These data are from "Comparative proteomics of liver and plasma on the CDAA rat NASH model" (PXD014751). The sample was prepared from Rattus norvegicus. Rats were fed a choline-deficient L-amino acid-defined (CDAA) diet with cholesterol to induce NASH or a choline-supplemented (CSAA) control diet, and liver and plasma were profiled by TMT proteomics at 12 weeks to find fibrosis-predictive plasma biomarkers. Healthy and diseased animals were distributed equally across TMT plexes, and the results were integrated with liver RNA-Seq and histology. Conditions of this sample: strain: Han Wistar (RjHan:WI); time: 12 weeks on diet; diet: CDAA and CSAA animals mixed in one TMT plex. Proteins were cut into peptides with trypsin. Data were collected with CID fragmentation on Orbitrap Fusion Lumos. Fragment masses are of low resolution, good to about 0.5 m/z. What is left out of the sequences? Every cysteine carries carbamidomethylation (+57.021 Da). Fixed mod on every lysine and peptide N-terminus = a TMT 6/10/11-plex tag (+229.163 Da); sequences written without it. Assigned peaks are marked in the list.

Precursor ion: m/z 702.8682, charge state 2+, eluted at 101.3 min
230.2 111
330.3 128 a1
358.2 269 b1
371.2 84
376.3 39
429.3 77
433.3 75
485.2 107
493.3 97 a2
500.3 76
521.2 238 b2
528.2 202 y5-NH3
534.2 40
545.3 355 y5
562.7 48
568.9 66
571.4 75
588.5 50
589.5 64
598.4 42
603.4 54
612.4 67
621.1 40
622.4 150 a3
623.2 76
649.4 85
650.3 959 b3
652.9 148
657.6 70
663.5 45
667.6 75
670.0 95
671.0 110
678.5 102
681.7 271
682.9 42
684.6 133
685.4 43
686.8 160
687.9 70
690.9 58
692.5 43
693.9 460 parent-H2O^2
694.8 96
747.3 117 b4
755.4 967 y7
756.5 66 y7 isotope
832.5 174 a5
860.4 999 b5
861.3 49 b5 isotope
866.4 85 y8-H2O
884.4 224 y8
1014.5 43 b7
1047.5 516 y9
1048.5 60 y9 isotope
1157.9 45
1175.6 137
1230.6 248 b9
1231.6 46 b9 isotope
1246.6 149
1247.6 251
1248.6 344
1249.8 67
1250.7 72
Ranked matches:
- QYEPIPGSER (prob. 99%)
Mods: only the fixed ones
Mass error: -2.1 ppm
Bond coverage: 7 of 9
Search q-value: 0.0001
Protein: Complement C8 alpha chain (C8a, D3ZWD6)
Protein positions: 142-151
Species: Rattus norvegicus